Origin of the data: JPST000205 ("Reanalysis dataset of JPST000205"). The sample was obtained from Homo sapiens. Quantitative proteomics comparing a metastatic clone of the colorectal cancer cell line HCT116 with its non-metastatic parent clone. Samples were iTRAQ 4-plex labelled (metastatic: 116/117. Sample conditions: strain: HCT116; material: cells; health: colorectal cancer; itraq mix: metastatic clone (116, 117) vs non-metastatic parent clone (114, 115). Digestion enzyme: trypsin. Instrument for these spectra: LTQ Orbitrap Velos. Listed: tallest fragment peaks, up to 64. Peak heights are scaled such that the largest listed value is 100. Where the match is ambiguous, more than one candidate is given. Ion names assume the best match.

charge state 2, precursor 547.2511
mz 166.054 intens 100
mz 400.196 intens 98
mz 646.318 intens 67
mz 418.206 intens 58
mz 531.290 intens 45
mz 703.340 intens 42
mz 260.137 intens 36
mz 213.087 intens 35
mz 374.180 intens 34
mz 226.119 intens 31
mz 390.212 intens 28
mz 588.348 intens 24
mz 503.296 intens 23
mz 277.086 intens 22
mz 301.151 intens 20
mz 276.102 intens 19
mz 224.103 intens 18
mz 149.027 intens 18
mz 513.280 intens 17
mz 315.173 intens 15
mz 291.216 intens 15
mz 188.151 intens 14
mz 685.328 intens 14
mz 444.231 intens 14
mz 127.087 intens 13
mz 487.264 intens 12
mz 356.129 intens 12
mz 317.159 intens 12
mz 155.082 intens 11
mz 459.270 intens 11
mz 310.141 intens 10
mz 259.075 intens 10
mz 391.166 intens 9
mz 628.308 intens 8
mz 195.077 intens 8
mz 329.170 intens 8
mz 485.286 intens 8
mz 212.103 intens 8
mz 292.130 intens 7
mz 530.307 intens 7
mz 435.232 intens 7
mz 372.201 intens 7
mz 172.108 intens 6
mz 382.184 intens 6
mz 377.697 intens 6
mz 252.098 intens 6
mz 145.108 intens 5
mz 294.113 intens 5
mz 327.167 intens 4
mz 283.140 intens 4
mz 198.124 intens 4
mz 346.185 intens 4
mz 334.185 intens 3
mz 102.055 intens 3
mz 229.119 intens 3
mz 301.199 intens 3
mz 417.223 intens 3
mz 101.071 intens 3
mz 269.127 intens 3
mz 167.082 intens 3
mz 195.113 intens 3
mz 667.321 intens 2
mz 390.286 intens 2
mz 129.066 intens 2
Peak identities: 166.054 [y1]; 400.196 [b3-H2O]; 646.318 [b5]; 418.206 [b3]; 531.290 [b4]; 703.340 [b6]; 260.137 [b1]; 226.119 [internal PQ]; 390.212 [a3]; 503.296 [a4]; 277.086 [y2-NH3]; 276.102 [y2-H2O]; 513.280 [b4-H2O]; 685.328 [b6-H2O]; 127.087 [internal GP-CO]; 317.159 [b2]; 155.082 [internal GP]; 391.166 [y3]; 628.308 [b5-H2O]; 294.113 [y2]; 327.167 [y3-CH4SO]; 283.140 [internal GPQ]; 198.124 [internal PQ-CO]; 102.055 [y1-CH4SO]; 229.119 [internal LD]; 101.071 [immonium Q]
Candidates:
1) (itraq4)-DGTLDGPQM(ox): 99%
Matched intensity: 64% | Backbone bonds with an ion: 8 of 8 | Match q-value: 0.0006 | Species: Homo sapiens | Precursor neutral mass: 1092.488 Da | Residues the ladder does not order: none